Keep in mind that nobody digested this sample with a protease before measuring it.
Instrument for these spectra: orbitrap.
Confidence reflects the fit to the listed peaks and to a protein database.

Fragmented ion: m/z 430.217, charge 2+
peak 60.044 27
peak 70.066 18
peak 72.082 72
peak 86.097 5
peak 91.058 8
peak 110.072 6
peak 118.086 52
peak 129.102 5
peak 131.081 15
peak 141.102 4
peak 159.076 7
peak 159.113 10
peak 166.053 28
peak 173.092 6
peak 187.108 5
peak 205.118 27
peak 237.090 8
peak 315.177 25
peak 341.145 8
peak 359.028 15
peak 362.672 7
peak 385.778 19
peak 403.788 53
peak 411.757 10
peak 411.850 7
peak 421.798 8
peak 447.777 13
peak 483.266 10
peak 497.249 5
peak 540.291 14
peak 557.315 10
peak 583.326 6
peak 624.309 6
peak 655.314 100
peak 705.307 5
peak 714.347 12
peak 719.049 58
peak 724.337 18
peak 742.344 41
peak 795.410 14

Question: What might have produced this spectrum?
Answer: SARPAGDSV, probability 0.99

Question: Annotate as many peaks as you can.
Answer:
60.044,a1
70.066,immonium P
72.082,immonium V
118.086,y1
131.081,a2
159.076,b2
187.108,y2-H2O
205.118,y2
315.177,b3
341.145,internal PAGD
362.672,b8-H2O++
483.266,b5
540.291,b6
655.314,b7
714.347,a8
724.337,b8-H2O
742.344,b8

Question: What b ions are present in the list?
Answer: b2, b3, b5, b6, b7 and b8.

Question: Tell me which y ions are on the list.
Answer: y1 and y2.

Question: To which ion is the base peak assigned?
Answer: The ion b7 accounts for m/z 655.314: the first 7 residues (SARPAGD), charge 1+.

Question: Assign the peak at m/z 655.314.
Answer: You are looking at b7 at m/z 655.314, which corresponds to the first 7 residues (SARPAGD), charge 1+.